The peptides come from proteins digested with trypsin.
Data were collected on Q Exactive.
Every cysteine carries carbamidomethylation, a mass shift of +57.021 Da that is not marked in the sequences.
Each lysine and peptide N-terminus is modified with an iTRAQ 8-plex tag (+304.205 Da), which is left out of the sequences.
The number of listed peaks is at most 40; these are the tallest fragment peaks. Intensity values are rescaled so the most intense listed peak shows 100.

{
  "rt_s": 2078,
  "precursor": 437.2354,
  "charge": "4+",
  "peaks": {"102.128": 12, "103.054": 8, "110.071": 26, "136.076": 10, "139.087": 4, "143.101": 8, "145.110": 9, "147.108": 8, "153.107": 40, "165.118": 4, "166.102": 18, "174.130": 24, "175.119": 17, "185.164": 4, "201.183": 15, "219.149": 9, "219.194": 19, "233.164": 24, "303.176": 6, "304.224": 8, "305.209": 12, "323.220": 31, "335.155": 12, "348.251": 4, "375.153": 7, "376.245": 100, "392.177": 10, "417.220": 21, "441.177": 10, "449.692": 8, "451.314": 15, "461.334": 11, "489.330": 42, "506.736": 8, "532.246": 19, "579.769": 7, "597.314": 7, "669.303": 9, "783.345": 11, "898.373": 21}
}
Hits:
#1 ALVFIDNHDNQR - 99%
Elemental formula: C69[13C]7H120N23[15N]O23
Calculated mass: 1744.9163 Da
Intensity explained: 54%
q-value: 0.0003
Protein match: alpha-amylase (AMY, D4HNE8)
Species: Ctenopharyngodon idella
Measured neutral mass: 1744.912 Da
Order not fixed by the main ion series: F4-I5
Peaks accounted for: 110.071 Imm-H, 175.119 y1, 303.176 y2, 305.209 intact tag, 335.155 y5++, 348.251 a1, 376.245 b1, 392.177 y6++, 417.220 y3, 441.177 y7-NH3++, 449.692 y7++, 461.334 a2, 489.330 b2, 532.246 y4, 579.769 y9++, 669.303 y5, 783.345 y6, 898.373 y7